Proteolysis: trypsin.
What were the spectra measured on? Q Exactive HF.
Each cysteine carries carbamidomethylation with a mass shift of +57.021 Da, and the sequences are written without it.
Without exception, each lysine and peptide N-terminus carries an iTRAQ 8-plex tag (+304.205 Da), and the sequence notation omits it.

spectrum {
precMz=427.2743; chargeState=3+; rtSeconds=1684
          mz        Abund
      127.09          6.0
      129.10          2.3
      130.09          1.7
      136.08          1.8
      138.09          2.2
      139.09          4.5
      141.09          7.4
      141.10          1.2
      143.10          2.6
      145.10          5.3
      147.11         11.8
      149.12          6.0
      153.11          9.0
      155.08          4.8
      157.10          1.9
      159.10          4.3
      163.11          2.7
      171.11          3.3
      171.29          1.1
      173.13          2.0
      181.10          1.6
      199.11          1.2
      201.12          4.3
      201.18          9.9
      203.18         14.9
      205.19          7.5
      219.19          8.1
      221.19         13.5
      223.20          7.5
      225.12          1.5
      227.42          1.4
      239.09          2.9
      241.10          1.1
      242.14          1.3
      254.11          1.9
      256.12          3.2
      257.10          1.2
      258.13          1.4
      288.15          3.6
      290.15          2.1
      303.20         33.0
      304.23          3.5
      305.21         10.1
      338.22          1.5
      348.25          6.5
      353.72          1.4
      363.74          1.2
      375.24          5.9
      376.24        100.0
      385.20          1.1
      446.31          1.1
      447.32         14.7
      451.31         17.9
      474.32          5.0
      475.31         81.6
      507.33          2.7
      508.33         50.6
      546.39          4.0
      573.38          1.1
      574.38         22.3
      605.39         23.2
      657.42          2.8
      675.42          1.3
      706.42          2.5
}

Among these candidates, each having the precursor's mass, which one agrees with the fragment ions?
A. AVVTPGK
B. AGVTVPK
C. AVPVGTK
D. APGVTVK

The answer is A. For the b and y ions, the match counts are 8 for A, 2 for B, 3 for C and 2 for D.

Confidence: very strong, 99%
Peak labels: 127.09 is PG-CO internal | 155.08 is PG internal | 171.11 is TP-CO internal | 199.11 is TP internal | 303.20 is y3++ | 305.21 is tag ion | 348.25 is a1 | 353.72 is y4++ | 376.24 is b1 | 447.32 is a2 | 451.31 is y1 | 475.31 is b2 | 508.33 is y2 | 546.39 is a3 | 574.38 is b3 | 605.39 is y3 | 657.42 is b4-H2O | 675.42 is b4